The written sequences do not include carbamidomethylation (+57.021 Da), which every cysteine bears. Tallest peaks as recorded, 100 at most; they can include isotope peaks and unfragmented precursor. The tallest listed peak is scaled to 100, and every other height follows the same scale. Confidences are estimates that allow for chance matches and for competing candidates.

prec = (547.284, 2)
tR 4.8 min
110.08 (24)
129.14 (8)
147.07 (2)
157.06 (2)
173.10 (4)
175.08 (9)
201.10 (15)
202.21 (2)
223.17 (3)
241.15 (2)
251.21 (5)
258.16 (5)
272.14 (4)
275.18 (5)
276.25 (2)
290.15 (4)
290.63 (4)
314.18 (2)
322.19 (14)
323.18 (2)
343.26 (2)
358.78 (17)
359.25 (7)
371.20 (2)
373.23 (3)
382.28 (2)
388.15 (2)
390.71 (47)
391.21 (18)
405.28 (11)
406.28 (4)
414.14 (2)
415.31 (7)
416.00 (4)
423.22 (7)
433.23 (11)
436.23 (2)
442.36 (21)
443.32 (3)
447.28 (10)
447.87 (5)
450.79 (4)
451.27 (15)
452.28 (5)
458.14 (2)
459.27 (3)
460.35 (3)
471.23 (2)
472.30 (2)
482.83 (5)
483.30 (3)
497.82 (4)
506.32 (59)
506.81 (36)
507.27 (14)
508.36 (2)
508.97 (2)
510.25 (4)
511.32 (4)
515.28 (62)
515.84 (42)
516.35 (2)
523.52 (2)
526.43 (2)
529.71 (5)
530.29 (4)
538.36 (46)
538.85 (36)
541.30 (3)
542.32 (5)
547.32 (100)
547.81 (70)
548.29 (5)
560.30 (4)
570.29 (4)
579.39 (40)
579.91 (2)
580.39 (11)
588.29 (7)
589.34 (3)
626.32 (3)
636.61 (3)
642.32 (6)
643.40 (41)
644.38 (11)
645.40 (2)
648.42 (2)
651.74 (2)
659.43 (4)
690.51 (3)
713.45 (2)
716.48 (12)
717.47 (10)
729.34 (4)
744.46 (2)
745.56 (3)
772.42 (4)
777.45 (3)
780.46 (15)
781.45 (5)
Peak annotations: 175.08 (y1 +R) | 322.19 (y2 +M[Oxidation]) | 506.32 (y4 +AI) | 643.40 (y5 +H) | 780.46 (y6 +H) | 390.71 (y6²⁺) | 447.28 (y7²⁺ +I) | 201.10 (b2 +EA) | 314.18 (b3 +I) | 451.27 (b4 +H) | 588.29 (b5 +H) | 659.43 (b6 +A) | 772.42 (b7 +I) | 626.32 (y5-NH3) | 433.23 (b4-H2O) | 570.29 (b5-H2O) | 173.10 (a2) | 538.36 (precursor-H2O²⁺) | 110.08 (H immonium) | 452.28 (b4 M+1) | 589.34 (b5 M+1) | 644.38 (y5 M+1) | 781.45 (y6 M+1)
Best hit: EAIHHAIM[Oxidation]R
Certainty: 0.99
Modified residues: oxidation on M8 | Calculated monoisotopic mass: 1092.5498 Da | Bond coverage: 7 of 8 | Species: Nitrosopumilus maritimus | Precursor neutral mass: 1092.553 Da

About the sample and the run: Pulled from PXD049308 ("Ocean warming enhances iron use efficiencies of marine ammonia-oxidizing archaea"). Sample species: Nitrosopumilus maritimus SCM1. Sample conditions: strain: SCM1; material: whole cells; medium: trace metal clean medium with 1 mM ammonia. The peptides result from digestion with trypsin. Acquired on Orbitrap Fusion. Fragment m/z values are accurate only to about 0.5.